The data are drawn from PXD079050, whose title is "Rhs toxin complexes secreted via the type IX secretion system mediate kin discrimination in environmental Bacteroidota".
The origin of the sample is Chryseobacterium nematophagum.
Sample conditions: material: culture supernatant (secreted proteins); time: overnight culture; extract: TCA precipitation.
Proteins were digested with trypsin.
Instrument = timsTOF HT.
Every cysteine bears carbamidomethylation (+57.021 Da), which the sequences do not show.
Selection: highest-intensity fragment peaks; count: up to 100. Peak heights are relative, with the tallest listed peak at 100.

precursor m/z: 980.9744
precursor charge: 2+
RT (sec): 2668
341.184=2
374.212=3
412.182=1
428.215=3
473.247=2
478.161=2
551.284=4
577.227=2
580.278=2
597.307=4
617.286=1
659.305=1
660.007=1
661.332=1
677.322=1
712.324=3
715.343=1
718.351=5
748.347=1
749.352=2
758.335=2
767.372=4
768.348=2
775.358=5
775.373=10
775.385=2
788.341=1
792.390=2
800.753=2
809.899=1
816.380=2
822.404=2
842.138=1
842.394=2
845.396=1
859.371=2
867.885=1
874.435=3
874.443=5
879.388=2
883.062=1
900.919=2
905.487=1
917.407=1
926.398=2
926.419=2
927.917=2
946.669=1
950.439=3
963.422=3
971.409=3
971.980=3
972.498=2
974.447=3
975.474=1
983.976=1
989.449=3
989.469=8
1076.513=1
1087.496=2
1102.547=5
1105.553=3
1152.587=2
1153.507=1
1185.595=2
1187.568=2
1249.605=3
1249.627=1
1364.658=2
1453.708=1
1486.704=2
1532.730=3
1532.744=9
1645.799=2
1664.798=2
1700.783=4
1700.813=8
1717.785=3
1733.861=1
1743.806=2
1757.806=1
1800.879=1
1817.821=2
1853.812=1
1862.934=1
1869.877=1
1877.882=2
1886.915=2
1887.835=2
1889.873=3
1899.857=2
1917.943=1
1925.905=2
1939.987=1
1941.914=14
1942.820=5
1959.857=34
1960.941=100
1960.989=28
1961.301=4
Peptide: LSGGNPAN[+0.9840]FLDVGGTADAQR 0.90
Mods: deamidation on N8 | Precursor error: +2.9 ppm | Matched intensity: 39% | Source protein: Succinate--CoA ligase [ADP-forming] subunit beta (sucC, A0A3M7L5H1) | Location: 287-306 | Protein's organism: Chryseobacterium nematophagum
Annotated peaks: [(1960.941, "p"), (775.373, "y8"), (989.469, "y10"), (718.351, "y7"), (1102.547, "y11"), (597.307, "b7"), (971.980, "p-H2O²⁺"), (1532.730, "y15"), (712.324, "b8"), (874.435, "y9"), (374.212, "y3"), (1087.496, "b11"), (1364.658, "y13"), (758.335, "y8-NH3"), (1743.806, "y18-NH3"), (580.278, "b7-NH3"), (1249.627, "y12"), (412.182, "b5-NH3"), (661.332, "y6")]